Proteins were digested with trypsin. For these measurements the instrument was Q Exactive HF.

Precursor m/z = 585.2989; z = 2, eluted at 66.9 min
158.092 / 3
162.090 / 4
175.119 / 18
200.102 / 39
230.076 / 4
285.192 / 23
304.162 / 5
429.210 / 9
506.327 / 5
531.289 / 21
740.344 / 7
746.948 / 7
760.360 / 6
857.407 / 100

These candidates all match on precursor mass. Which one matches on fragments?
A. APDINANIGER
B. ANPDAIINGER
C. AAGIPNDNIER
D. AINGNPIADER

C, namely AAGIPNDNIER. How many b and y ions does each candidate match? 2 for A, 2 for B, 7 for C and 2 for D.

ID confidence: 0.99
Peak labels: y1 +R at 175.12; y2 +E at 304.16; y4 +NI at 531.29; y6 +ND at 760.36; y7 +P at 857.41; y7++ at 429.21; b3 +AAG at 200.10; y1-NH3 at 158.09; int ND at 230.08